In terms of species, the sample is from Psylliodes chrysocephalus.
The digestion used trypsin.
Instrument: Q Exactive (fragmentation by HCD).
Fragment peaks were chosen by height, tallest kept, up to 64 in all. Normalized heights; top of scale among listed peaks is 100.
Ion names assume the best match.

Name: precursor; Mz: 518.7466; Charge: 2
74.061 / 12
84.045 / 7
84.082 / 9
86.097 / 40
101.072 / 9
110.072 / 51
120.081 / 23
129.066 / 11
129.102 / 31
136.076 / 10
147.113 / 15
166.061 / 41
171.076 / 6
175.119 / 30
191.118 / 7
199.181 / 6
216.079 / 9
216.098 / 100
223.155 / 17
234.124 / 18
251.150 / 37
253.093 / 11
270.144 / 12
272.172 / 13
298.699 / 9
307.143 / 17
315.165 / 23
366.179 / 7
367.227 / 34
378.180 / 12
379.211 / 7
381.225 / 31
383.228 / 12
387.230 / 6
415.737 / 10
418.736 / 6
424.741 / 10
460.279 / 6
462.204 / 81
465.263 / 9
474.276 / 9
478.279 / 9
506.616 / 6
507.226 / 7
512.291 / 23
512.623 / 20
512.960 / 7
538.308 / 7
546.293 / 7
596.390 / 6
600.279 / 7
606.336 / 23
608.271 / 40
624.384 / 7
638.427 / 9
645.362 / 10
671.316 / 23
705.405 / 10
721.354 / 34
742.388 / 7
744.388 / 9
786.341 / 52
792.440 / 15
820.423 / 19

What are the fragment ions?
y1 at 175.12, y5 at 671.32, y6 at 786.34, y7(2+) at 462.20, b2 at 251.15, b3 at 366.18, b5 at 600.28, a2 at 223.16, immonium L/I at 86.10, immonium H at 110.07, immonium F at 120.08, immonium Y at 136.08

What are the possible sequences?
IHDAYFDR, probability 99%

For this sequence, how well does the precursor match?
By calculation the m/z is 518.7460, which means an error of +1.2 ppm.

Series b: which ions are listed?
b2, b3 and b5.

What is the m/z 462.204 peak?
Ion y7(2+) is the peak at m/z 462.204: the last 7 residues (HDAYFDR), charge 2+.